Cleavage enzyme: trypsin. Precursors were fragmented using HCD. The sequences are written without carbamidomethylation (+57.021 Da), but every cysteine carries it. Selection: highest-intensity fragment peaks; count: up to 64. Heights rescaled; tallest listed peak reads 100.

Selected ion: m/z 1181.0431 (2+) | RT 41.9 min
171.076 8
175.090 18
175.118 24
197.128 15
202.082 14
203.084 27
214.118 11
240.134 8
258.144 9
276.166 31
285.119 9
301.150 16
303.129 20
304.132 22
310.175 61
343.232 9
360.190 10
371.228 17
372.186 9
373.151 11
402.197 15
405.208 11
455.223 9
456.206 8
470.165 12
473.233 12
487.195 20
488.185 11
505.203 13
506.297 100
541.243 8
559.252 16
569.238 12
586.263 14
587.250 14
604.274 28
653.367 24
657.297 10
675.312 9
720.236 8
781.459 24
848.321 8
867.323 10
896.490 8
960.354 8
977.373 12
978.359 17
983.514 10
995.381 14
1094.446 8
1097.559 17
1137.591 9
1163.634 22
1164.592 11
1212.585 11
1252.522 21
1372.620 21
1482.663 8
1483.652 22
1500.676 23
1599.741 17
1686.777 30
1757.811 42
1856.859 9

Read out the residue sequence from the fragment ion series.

At charge 2+, a precursor m/z of 1181.0431 gives a neutral mass of 2360.072 Da.

y fragments, read from the C-terminus, starting with one water and one proton (19.018):
y2 310.175: +291.157 = a gap that fits K + Y (order open)
y4 506.297: +196.122 = a gap that fits P + V (order open)
y5 653.367: +147.070 = F
y6 781.459: +128.092 = K
y7 896.490: +115.031 = D
y8 983.514: +87.024 = S
y9 1097.559: +114.045 = N
y10 1212.585: +115.026 = D
y11 1372.620: +160.035 = C(+57.02)
y12 1500.676: +128.056 = Q
y13 1599.741: +99.065 = V
y14 1686.777: +87.036 = S
y15 1757.811: +71.034 = A
Beyond the last y ion, up to the whole peptide (MH+): 603.27 = residues left unassigned

b series | from N-terminus | start H+ (1.007):
b2 203.084: +202.077 = a gap that fits A + M, or D + S, or T + T (order open)
b3 304.132: +101.048 = T
b5 505.203: +201.071 = a gap that fits N + S (order open)
b6 604.274: +99.071 = V
b7 675.312: +71.038 = A

Partial sequence: <gap 202.077>T<gap 201.071>VASVQCDNSDKF<gap 196.122><gap 291.157>.

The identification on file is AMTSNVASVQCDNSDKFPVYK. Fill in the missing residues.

AM accounts for the 202.077 gap (calc. 202.078).
SN accounts for the 201.071 gap (calc. 201.075).
PV accounts for the 196.122 gap (calc. 196.121).
YK accounts for the 291.157 gap (calc. 291.158).
Total: 2360.078 Da calculated, 2360.072 Da from the precursor.

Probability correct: 0.99
Marked peaks: 310.175 is y2; 506.297 is y4; 653.367 is y5; 781.459 is y6; 896.490 is y7; 983.514 is y8; 1097.559 is y9; 1212.585 is y10; 1372.620 is y11; 1500.676 is y12; 1599.741 is y13; 1686.777 is y14; 1757.811 is y15; 203.084 is b2; 304.132 is b3; 505.203 is b5; 604.274 is b6; 675.312 is b7; 1482.663 is y12-H2O; 1483.652 is y12-NH3; 373.151 is b4-H2O; 487.195 is b5-H2O; 586.263 is b6-H2O; 587.250 is b6-NH3; 657.297 is b7-H2O; 175.090 is a2; 197.128 is int PV; 202.082 is int SN; 214.118 is int NV; 240.134 is int VAS-H2O; 258.144 is int VAS; 285.119 is int TSN-H2O; 301.150 is int SNV; 303.129 is int TSN; 360.190 is int PVY; 372.186 is int SNVA; 402.197 is int TSNV